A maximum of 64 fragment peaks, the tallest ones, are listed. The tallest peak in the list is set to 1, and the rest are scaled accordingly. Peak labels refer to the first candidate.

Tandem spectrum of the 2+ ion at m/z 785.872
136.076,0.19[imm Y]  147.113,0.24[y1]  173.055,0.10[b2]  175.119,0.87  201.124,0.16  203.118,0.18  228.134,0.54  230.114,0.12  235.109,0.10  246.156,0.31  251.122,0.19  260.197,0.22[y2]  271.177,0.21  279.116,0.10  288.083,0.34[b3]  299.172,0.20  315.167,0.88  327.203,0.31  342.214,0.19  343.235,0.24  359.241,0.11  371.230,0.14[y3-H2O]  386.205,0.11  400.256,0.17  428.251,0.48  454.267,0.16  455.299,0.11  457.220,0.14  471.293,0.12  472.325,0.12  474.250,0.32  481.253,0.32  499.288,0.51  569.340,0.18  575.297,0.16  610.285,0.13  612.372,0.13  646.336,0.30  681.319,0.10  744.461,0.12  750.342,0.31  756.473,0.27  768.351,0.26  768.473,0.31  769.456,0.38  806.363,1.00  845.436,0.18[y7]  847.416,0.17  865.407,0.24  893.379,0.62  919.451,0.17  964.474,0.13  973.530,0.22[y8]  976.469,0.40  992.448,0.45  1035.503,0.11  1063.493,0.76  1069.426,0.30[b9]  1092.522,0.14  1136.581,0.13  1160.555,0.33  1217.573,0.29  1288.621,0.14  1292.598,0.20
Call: GDN(deam)FYKDNNIELK 85%
Neutral mass: 1569.729 Da

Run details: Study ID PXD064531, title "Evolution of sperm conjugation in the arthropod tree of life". Conditions of this sample: organism: Cuerna striata; material: spermatostyles (pooled from several males); extract: SDS-PAGE gel slice, in-gel tryptic digest; fraction: gel slice 2. Proteolytic enzyme: trypsin. Instrument for these spectra: Orbitrap Fusion Lumos.